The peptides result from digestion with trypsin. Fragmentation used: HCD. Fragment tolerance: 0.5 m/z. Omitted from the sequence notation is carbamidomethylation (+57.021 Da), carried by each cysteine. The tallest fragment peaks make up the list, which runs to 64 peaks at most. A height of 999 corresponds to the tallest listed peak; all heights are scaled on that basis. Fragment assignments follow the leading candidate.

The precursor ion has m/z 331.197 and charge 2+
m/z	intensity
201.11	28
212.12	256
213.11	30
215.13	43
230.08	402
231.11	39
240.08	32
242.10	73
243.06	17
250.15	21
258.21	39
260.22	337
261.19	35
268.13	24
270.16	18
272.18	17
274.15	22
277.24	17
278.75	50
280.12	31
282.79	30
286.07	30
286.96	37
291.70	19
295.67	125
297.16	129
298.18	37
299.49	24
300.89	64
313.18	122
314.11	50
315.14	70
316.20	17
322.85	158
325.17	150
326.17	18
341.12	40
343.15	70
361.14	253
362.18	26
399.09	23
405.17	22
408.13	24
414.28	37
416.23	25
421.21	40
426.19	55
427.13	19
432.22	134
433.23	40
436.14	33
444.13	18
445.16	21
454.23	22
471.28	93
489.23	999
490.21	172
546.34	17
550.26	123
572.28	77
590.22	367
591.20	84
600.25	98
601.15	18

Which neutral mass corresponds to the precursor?
With 1.00728 as the proton mass, (m/z − 1.00728) × 2 = 660.379 Da.

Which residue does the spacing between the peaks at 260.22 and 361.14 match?
The match is threonine (T): gap 100.92, residue mass 101.05.

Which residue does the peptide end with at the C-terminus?
Residue: lysine (K).

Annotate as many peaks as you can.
[(489.23, "y5"), (230.08, "b3"), (590.22, "y6"), (260.22, "y2"), (212.12, "b3-H2O"), (361.14, "y3"), (490.21, "y5 iso1"), (432.22, "y4"), (295.67, "y6 2+"), (471.28, "y5-H2O"), (591.20, "y6 iso1"), (572.28, "y6-H2O"), (242.10, "y2-H2O"), (343.15, "y3-H2O"), (433.23, "y4 iso1"), (414.28, "y4-H2O"), (362.18, "y3 iso1")]

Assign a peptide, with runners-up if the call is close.
ATGATLK (prob. 99%)

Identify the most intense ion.
The m/z 489.23 peak is y5, meaning the last 5 residues (GATLK), charge 1+.

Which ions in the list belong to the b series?
b3.

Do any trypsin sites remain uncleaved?
No, none.

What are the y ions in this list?
y2, y3, y4, y5 and y6.